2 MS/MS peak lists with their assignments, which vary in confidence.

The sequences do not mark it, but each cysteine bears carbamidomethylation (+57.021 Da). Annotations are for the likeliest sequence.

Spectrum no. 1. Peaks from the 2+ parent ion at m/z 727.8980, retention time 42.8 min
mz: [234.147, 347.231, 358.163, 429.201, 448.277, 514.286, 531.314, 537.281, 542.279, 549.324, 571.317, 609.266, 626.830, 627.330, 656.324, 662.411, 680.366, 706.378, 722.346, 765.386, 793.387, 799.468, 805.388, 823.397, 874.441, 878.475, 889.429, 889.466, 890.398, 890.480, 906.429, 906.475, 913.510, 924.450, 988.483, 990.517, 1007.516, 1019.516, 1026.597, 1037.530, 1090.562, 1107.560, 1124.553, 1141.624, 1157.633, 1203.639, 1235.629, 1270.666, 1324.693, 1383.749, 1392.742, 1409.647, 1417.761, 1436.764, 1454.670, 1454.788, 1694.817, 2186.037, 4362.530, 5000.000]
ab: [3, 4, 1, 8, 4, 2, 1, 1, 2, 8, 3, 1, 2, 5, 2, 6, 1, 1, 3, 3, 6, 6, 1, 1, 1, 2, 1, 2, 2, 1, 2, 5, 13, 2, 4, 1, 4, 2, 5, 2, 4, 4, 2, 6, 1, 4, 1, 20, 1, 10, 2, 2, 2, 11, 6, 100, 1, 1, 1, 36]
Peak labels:
y2 234.147
y3 347.231
y4 448.277
y5-18 531.314
y5 549.324
y6 662.411
b7 793.387
a8 878.475
b8-17 889.429
b8 906.475
b9 1007.516
b10-18 1090.562
b11-18 1203.639
y12 1383.749
parent 1454.788
Hits: {"AVEDIHQLTTISK": "80%", "AVEDIQHLTTISK": "20%"}
Two adjacent residues could be the other way round.

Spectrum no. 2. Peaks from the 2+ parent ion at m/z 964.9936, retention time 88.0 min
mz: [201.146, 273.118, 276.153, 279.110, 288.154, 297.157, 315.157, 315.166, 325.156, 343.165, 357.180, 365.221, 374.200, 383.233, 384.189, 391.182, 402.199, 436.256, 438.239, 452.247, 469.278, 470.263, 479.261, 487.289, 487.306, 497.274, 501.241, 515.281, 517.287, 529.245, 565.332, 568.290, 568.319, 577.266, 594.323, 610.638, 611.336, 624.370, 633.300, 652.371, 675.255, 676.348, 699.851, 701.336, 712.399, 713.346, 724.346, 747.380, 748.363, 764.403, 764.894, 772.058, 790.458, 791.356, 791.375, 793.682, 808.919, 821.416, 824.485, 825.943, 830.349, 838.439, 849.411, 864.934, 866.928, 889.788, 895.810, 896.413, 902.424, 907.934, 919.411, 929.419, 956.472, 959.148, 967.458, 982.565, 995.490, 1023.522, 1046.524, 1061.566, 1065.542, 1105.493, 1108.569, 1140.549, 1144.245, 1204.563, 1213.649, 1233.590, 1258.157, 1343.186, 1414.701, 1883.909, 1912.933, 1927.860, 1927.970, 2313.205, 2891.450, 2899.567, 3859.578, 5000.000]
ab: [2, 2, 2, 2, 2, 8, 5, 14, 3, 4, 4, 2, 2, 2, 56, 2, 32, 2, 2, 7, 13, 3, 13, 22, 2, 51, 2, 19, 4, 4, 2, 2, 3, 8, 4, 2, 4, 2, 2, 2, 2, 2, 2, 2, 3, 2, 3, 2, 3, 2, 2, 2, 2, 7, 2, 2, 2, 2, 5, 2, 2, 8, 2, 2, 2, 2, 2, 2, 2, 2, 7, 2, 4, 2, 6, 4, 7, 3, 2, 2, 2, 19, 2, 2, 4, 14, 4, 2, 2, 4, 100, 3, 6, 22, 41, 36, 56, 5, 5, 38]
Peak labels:
y2 276.153
internal SVT 288.154
b3-18 297.157
b3 315.166
y3 391.182
a5 487.289
b5-18 497.274
b5 515.281
y4 577.266
b6-18 594.323
y6 791.356
b8 824.485
y7 919.411
parent-17^2 956.472
y8 1105.493
y9 1204.563
y11 1414.701
Hits: {"NLSVTPIVWQDVWDEK": "65%", "NISVTPIVWQDVWDEK": "35%"}
Leucine and isoleucine cannot be told apart here.

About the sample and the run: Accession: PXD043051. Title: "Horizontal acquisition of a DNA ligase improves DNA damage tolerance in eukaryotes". The sample was obtained from Adineta vaga. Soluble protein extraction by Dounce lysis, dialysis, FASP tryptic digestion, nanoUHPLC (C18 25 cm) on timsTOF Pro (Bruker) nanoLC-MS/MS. Cleavage enzyme: trypsin. Recorded on timsTOF Pro.